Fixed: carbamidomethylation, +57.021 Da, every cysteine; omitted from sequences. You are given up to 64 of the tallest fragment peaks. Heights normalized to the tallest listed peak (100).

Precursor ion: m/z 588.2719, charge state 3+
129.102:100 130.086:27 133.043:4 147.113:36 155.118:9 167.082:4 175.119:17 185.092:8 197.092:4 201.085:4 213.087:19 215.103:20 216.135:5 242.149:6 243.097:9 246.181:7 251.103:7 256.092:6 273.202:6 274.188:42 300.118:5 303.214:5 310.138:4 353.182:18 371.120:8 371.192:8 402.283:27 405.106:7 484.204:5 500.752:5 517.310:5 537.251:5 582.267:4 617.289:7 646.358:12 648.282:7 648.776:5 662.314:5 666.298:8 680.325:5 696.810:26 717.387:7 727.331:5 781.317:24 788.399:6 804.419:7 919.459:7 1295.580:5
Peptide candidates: {"(+26.02)-ESKPPDSSKDECMVK": "85%"}
Precursor mass error: +1.4 ppm
Explained intensity: 58%
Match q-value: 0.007
Protein: Serotransferrin (TF, Q29443)
Location: 351-365
Measured neutral mass: 1761.794 Da
Ion assignments:
129.102 100 y1-H2O
130.086 27 y1-NH3
133.043 4 Imm-C(cam)
147.113 36 y1
155.118 9 ?
167.082 4 ?
175.119 17 ?
185.092 8 ?
197.092 4 ?
201.085 4 ?
213.087 19 ?
215.103 20 a2
216.135 5 ?
242.149 6 ?
243.097 9 b2
246.181 7 y2
251.103 7 ?
256.092 6 ?
273.202 6 ?
274.188 42 ?
300.118 5 int(PDS)
303.214 5 ?
310.138 4 int(PPD)
353.182 18 b3-H2O
371.120 8 ?
371.192 8 b3
402.283 27 ?
405.106 7 int(DEC)
484.204 5 int(PPDSS)
500.752 5 ?
517.310 5 ?
537.251 5 y4
582.267 4 parent-H2O³⁺
617.289 7 ?
646.358 12 ?
648.282 7 y11²⁺
648.776 5 ?
662.314 5 b6-H2O
666.298 8 y5
680.325 5 b6
696.810 26 y12²⁺
717.387 7 ?
727.331 5 ?
781.317 24 y6
788.399 6 ?
804.419 7 ?
919.459 7 ?
1295.580 5 ?

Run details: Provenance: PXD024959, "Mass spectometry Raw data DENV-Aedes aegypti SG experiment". The study covers Aedes aegypti and Dengue virus. The study looks for Aedes aegypti salivary gland proteins that bind dengue virus particles. Sucrose-purified DENV2 virions were incubated with or without salivary gland extract, re-purified on a sucrose gradient and analysed by LC-MS/MS in three biological replicates. Candidate binders were then tested by RNAi in cells and mosquitoes. Cleavage enzyme: trypsin.